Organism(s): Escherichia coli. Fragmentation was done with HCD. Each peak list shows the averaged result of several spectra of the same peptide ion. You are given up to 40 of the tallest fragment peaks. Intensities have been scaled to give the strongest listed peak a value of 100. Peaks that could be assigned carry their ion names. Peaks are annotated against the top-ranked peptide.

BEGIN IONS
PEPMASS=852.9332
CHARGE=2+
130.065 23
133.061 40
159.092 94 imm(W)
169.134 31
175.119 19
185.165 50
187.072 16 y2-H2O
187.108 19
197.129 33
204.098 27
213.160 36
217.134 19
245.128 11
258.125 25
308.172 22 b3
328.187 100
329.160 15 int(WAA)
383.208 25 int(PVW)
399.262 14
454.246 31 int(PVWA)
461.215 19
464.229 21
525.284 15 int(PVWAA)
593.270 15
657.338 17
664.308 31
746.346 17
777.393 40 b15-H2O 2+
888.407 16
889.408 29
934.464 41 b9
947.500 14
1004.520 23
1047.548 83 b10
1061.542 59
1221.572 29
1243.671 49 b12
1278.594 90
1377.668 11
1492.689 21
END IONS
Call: AVHPLTGEEIPVWAAN(+0.98) 90%
Mods: deamidation on N16
Elemental formula: C78H117N19O24
Theoretical neutral mass: 1703.8519 Da
Share of listed intensity explained: 33%
Bonds covered: 4 of 15
Organism: Escherichia coli